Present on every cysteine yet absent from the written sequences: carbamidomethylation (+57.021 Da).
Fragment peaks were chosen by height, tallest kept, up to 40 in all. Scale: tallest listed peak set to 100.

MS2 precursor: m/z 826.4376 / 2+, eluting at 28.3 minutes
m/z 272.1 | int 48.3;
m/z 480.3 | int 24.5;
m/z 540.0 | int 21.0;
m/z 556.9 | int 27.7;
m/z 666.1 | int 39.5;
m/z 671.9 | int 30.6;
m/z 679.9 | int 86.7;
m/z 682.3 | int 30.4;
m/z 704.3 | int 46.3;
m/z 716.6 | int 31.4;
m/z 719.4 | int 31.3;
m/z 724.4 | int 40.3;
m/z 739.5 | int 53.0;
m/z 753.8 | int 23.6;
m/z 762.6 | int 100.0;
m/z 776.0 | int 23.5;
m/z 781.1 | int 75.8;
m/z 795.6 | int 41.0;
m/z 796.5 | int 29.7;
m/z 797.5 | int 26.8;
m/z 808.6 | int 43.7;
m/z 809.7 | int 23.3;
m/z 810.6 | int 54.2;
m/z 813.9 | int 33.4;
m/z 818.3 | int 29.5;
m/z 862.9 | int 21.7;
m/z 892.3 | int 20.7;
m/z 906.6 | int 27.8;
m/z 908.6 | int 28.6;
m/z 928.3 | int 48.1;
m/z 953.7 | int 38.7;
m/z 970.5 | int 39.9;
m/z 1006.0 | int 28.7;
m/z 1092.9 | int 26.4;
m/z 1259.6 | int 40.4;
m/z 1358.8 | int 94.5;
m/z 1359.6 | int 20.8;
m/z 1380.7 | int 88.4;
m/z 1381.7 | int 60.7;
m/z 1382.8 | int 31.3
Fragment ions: {"y5": 682.3, "y7": 928.3, "y11": 1380.7, "b2": 272.1, "b6": 724.4, "b8": 970.5, "b10": 1259.6, "b11": 1358.8, "b11++": 679.9, "b9-H2O++": 556.9, "precursor-NH3++": 818.3, "b11 13C": 1359.6, "y11 13C": 1381.7}
Assignment: RDPNKLVFCEVFK
Confidence: 0.99
Precursor mass error: +3.3 ppm | Intensity explained: 40% | Backbone bonds with an ion: 5 of 12 | Order taken from the database: R1-D2, P3-L6, V7-F8, C9-E10, F12-K13

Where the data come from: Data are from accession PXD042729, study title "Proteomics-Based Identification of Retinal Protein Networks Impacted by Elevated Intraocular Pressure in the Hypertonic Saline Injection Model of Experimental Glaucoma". The sample under study is from Rattus norvegicus. The sample: strain: Brown Norway; material: retina; health: ocular hypertension; treatment: hypertonic saline episcleral vein injection; time: 3 weeks after ocular hypertension. The proteins were cleaved with trypsin. Source instrument: LTQ Orbitrap Velos. Fragments were measured at unit resolution, so match them within 0.5 m/z.